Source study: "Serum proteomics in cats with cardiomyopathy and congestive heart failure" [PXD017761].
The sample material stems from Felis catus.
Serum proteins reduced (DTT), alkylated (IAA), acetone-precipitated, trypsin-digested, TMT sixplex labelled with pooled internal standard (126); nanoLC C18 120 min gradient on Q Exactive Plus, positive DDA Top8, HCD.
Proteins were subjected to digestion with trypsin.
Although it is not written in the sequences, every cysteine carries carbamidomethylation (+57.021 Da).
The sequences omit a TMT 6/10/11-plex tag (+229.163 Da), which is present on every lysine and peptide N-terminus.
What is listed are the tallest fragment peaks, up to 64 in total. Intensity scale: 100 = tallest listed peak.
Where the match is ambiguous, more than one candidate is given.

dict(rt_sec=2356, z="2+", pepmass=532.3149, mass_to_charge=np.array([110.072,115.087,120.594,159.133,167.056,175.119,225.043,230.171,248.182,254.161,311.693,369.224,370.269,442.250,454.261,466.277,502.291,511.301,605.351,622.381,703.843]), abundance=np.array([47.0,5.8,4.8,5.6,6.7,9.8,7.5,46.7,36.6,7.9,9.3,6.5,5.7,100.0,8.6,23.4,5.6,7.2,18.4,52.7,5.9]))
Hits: {"PDPRPPR": "60%"}
Neutral mass: 1062.615 Da
Labelled peaks: 442.25 = b2+ | 622.38 = y5+ | 230.17 = cleaved tag | 605.35 = y5-NH3+ | 175.12 = y1+ | 311.69 = y5++ | 254.16 = y2-H2O+ | 369.22 = y3+